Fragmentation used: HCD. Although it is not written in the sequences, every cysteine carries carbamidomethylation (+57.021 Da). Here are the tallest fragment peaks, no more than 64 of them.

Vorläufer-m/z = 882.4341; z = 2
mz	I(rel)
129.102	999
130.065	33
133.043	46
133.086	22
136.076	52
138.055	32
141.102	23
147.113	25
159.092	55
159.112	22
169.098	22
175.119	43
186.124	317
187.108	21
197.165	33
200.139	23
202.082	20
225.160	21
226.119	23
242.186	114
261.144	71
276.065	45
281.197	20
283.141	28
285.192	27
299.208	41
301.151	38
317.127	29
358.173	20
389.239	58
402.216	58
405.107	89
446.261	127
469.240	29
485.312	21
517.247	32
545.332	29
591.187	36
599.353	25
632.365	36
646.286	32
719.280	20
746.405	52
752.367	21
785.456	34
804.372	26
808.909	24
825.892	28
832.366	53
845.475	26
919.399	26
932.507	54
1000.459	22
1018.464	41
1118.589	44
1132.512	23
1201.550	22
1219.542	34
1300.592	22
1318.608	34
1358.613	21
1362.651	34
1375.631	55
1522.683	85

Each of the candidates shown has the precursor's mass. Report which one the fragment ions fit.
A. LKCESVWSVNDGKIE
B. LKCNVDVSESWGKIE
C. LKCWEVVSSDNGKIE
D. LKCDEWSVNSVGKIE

Pick D, LKCDEWSVNSVGKIE. Matches (b and y ions) = 12 for A, 13 for B, 12 for C and 25 for D.

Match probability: 99%
Annotated peaks: [(261.144, "y2"), (389.239, "y3"), (446.261, "y4"), (545.332, "y5"), (632.365, "y6"), (746.405, "y7"), (845.475, "y8"), (932.507, "y9"), (1118.589, "y10"), (1362.651, "y12"), (1522.683, "y13"), (825.892, "y14²⁺"), (242.186, "b2"), (402.216, "b3"), (517.247, "b4"), (646.286, "b5"), (832.366, "b6"), (919.399, "b7"), (1018.464, "b8"), (1132.512, "b9"), (1219.542, "b10"), (1318.608, "b11"), (1375.631, "b12"), (752.367, "b13²⁺"), (808.909, "b14²⁺"), (225.160, "b2-NH3"), (1000.459, "b8-H2O"), (1300.592, "b11-H2O"), (1358.613, "b12-NH3"), (804.372, "a6"), (283.141, "internal SVN-H2O"), (285.192, "internal VGK"), (299.208, "internal GKI"), (301.151, "internal SVN"), (358.173, "internal NSVG"), (405.107, "internal CDE"), (591.187, "internal CDEW"), (133.043, "imm(C(cam))"), (159.092, "imm(W)")]